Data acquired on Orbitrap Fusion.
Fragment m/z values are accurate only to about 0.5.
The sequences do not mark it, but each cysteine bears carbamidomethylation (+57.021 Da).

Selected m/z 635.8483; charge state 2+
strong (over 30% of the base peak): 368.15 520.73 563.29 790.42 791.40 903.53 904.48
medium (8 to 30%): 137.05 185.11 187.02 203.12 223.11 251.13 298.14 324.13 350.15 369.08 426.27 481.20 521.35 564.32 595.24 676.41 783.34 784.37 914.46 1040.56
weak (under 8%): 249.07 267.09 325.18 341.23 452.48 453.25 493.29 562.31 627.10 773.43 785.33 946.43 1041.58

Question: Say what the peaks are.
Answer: y1 +R(+10) at 185.11; y2 +L at 298.14; y3 +Q at 426.27; y4 +H at 563.29; y5 +I at 676.41; y6 +N at 790.42; y7 +I at 903.53; y7²⁺ at 452.48; y8 +H at 1040.56; y8²⁺ at 520.73; b3 +TEH at 368.15; b4 +I at 481.20; b5 +N at 595.24; y6-NH3 at 773.43; b3-H2O at 350.15; a2 at 203.12; a4 at 453.25; b3 M+1 at 369.08; y4 M+1 at 564.32; y6 M+1 at 791.40; y7 M+1 at 904.48; y8 M+1 at 1041.58

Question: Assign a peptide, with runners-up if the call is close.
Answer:
- TEHINIHQLR(+10), 99%

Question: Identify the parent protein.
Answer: Hematopoietic lineage cell-specific protein (HCLS1, P14317), residues 49 to 58.